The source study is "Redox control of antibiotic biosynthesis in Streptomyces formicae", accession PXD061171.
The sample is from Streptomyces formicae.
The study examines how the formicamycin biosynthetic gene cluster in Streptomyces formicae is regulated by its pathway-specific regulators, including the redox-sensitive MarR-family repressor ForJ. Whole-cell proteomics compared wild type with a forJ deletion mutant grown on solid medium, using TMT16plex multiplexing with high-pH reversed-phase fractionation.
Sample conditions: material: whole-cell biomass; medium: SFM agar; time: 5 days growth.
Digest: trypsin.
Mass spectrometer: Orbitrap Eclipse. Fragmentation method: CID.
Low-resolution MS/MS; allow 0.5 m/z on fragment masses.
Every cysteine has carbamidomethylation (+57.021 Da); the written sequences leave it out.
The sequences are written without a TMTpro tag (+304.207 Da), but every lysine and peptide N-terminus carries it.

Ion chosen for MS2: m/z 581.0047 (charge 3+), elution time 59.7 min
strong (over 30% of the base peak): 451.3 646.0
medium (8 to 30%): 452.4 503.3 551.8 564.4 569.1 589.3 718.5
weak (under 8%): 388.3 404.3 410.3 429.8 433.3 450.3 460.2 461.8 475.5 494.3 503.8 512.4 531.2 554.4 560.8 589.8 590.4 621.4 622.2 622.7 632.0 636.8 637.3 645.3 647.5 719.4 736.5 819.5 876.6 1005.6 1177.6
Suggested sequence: VATAATGEDGLK
ID confidence: 99%
Formula: C63[13C]14H131N15[15N]4O25
Calculated monoisotopic mass: 1739.9915 Da
Cleavages seen: 9 of 11
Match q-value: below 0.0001
Neutral mass: 1739.992 Da
Matched peaks: 404.3: b1 | 410.3: b6++ | 429.8: b7-H2O++ | 451.3: y1 | 452.4: y1 13C | 461.8: y6++ | 494.3: b8-H2O++ | 503.3: b8++ or y7-H2O++ | 512.4: y7++ | 551.8: b9-H2O++ | 560.8: b9++ | 564.4: y2 | 589.3: b10++ | 621.4: y3 | 646.0: b11++ | 647.5: b4 | 718.5: b5 | 736.5: y4 | 819.5: b6 | 876.6: b7 | 1005.6: b8 | 1177.6: b10